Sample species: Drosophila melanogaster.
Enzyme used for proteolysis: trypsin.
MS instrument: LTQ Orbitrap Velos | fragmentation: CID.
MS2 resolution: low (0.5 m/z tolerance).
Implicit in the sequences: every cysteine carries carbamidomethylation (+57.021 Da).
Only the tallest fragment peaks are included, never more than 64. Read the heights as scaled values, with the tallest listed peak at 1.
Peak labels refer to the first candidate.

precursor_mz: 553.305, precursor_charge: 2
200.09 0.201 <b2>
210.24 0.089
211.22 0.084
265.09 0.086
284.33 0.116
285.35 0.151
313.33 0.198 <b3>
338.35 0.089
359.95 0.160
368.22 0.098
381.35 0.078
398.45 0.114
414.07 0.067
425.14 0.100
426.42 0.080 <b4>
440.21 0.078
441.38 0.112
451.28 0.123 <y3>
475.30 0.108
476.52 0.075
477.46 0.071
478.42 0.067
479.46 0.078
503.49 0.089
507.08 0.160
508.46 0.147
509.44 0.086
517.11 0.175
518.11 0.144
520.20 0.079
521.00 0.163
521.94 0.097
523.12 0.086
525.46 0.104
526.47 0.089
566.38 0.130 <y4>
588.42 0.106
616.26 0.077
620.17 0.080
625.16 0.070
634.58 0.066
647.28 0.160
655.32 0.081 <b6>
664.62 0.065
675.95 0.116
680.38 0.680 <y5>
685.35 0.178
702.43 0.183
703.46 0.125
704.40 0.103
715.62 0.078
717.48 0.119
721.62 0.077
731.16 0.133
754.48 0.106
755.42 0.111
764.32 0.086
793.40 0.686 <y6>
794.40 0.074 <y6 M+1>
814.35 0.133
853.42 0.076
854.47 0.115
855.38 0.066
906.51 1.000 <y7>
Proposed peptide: AQLINDLYR
Conf.: near certain, 99%
Calculated mass: 1104.5928 Da | Matched intensity: 36% | Protein match: Aminopeptidase (CG5839, Q8MRN5) | Residues: 626-634 | Protein's organism: Drosophila melanogaster | Measured neutral mass: 1104.595 Da